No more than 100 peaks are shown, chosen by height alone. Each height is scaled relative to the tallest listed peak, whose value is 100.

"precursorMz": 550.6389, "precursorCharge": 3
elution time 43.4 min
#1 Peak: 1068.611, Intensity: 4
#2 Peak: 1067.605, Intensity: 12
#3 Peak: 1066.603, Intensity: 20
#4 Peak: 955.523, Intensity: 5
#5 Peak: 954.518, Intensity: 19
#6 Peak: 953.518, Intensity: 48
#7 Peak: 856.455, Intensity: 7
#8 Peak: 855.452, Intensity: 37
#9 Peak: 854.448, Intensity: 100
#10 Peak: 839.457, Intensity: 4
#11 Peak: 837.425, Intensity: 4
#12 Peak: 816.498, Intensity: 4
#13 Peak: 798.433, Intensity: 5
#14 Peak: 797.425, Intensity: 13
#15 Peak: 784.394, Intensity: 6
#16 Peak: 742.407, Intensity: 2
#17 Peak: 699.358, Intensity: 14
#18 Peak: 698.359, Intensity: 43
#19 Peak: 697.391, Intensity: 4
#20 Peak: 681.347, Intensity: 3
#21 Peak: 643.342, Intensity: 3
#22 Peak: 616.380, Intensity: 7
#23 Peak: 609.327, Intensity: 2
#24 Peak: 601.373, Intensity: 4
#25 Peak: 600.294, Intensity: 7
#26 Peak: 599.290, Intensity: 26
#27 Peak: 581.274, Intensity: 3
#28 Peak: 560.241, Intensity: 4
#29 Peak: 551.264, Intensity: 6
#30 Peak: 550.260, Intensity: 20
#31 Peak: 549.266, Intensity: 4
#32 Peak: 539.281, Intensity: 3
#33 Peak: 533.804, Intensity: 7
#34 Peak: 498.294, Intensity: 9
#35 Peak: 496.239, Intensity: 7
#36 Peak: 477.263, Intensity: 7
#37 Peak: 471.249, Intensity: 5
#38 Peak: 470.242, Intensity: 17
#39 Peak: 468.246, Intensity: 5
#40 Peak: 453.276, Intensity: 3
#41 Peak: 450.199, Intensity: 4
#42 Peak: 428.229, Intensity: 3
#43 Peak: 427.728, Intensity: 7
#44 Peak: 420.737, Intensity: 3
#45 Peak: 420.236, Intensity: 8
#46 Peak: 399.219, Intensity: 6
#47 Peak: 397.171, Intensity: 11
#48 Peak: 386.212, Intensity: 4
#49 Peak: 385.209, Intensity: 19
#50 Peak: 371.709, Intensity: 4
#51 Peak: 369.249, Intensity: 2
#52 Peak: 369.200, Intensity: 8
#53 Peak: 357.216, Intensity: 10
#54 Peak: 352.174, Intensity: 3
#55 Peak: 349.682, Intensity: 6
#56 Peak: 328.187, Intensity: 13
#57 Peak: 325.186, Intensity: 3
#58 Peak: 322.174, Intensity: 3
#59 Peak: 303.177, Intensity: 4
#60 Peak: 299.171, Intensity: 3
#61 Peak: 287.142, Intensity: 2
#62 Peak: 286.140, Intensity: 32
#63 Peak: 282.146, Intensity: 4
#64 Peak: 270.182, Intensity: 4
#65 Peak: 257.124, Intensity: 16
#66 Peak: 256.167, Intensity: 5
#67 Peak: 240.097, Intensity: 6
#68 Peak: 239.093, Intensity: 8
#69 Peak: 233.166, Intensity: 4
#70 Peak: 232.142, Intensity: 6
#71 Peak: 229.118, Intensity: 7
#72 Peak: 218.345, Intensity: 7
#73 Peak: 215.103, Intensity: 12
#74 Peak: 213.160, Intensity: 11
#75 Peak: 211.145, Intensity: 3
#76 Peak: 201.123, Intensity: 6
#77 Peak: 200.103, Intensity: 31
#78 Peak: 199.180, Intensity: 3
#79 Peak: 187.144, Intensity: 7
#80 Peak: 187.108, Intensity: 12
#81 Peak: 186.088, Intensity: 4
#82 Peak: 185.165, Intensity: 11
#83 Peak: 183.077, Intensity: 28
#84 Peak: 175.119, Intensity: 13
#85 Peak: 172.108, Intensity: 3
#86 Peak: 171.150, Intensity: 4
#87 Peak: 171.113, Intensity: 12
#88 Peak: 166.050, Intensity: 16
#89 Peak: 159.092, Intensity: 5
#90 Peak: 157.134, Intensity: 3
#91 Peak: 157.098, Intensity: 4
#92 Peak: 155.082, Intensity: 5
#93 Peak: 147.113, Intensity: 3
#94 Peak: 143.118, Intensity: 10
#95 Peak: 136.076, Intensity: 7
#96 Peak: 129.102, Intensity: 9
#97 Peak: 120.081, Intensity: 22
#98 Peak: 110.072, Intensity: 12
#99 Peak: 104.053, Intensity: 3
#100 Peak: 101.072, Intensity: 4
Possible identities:
- AQGLDVLVGVVETHGR | 0.99
Mods: none | Error: +3.1 ppm | Share of listed intensity explained: 72% | Cleavages seen: 11 of 15
Ions assigned:
m/z 101.07: immonium Q
m/z 110.07: immonium H
m/z 129.10: int(VG-CO)
m/z 143.12: int(GL-CO)
m/z 157.10: int(VG)
m/z 171.11: int(GL)
m/z 172.11: a2
m/z 175.12: y1
m/z 183.08: b2-NH3
m/z 185.17: int(VL-CO)
m/z 186.09: int(QG)
m/z 187.11: int(DV-CO)
m/z 200.10: b2
m/z 201.12: int(LD-CO)
m/z 213.16: int(VL)
m/z 215.10: int(DV)
m/z 229.12: int(LD)
m/z 232.14: y2
m/z 256.17: int(VGV)
m/z 257.12: b3
m/z 270.18: int(LVG)
m/z 286.14: int(GLD)
m/z 287.14: int(GLD) 13C
m/z 299.17: int(QGL)
m/z 328.19: int(LDV)
m/z 349.68: y6^2+
m/z 352.17: y3-NH3
m/z 369.20: y3
m/z 369.25: int(VLVG)
m/z 385.21: int(GLDV)
m/z 386.21: int(GLDV) 13C
m/z 399.22: y7^2+
m/z 427.73: y8^2+
m/z 428.23: y8^2+ 13C
m/z 477.26: y9^2+
m/z 533.80: y10^2+
m/z 581.27: y5-H2O
m/z 599.29: y5
m/z 600.29: y5 13C
m/z 697.39: b7
m/z 698.36: y6
m/z 699.36: y6 13C
m/z 797.43: y7
m/z 798.43: y7 13C
m/z 837.43: y8-NH3
m/z 854.45: y8
m/z 855.45: y8 13C
m/z 856.46: y8 13C2
m/z 953.52: y9
m/z 954.52: y9 13C
m/z 955.52: y9 13C2
m/z 1066.60: y10
m/z 1067.61: y10 13C
m/z 1068.61: y10 13C2

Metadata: Proteolytic enzyme: trypsin. The mass spectrometer was Q Exactive.